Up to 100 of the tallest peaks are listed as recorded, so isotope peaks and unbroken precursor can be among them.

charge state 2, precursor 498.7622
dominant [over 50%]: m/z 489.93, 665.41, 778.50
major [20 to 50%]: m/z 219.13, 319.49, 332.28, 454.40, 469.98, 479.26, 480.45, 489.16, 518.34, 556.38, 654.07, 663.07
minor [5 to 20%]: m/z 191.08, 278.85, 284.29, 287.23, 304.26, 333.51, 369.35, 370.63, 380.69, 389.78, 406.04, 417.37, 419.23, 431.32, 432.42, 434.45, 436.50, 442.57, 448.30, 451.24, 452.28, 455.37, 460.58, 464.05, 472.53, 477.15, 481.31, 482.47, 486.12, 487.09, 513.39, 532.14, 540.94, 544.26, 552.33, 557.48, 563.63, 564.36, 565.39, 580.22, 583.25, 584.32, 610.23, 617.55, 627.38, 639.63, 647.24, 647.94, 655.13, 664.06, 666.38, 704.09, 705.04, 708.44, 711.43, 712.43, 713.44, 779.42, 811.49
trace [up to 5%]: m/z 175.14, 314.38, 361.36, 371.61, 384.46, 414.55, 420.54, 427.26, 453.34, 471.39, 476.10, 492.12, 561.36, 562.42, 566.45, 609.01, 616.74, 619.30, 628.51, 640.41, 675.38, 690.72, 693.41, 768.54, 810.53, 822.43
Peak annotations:
mz,ion
175.14,y1
191.08,a2
219.13,b2
332.28,b3
389.78,y6++
417.37,y3
451.24,a4
479.26,b4
489.93,parent-H2O++
518.34,y4
665.41,y5
666.38,y5 isotope
675.38,b6-H2O
693.41,b6
778.50,y6
779.42,y6 isotope
822.43,b7
Peptide: SMLFTLER
Assignment confidence: 0.99
Lower-ranked matches: none
Mods: none; Chemical formula: C44H73N11O13S; Monoisotopic mass: 995.5110 Da; Explained intensity: 36%; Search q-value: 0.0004; Measured neutral mass: 995.510 Da

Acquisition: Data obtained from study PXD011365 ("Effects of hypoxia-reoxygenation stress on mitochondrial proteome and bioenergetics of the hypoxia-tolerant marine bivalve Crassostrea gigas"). Organism of origin: Magallana gigas. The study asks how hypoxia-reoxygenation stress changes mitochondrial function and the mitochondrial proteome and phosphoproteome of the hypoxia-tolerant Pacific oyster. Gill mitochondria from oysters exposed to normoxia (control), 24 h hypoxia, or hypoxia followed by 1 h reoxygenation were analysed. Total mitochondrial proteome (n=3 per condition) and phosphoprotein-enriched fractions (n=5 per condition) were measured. Conditions of this sample: material: gill mitochondria; extract: phosphoprotein-enriched mitochondrial proteins. Proteins were cut into peptides with trypsin. Expect fragment mass errors of up to 0.5 m/z.